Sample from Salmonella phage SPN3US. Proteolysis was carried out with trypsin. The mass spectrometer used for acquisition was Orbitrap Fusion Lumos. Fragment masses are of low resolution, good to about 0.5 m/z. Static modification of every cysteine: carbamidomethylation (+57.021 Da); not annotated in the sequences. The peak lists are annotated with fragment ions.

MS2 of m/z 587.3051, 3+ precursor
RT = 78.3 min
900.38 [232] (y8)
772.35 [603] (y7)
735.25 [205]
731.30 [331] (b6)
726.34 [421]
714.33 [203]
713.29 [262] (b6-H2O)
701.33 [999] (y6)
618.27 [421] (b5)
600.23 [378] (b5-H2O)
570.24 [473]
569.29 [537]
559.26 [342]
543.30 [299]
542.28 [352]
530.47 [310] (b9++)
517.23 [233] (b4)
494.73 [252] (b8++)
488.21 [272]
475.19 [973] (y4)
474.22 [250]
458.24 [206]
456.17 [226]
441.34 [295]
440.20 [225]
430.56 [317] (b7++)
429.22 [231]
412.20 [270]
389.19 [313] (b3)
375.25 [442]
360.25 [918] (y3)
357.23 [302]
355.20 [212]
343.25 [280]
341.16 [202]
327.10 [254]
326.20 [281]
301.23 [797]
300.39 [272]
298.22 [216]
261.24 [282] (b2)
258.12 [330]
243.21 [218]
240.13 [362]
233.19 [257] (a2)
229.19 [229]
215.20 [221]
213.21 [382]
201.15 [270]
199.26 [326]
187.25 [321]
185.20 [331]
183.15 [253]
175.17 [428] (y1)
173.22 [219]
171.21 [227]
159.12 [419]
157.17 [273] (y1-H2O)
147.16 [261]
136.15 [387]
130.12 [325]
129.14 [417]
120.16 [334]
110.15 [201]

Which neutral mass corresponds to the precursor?
First m/z − 1.00728, then × 3: 1758.893 Da.

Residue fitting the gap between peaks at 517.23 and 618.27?
The two peaks differ by 101.04; this matches threonine (T), residue mass 101.05.

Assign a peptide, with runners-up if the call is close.
1) M[Oxidation]LQQTIEQALLDQGR (high, 99%)

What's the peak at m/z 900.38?
What appears at m/z 900.38 is y8, namely the last 8 residues (QALLDQGR), charge 1+.

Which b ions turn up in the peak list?
b2, b3, b4, b5, b6, b7, b8 and b9.

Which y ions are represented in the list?
y1, y3, y4, y6, y7 and y8.

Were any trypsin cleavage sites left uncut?
Zero missed sites.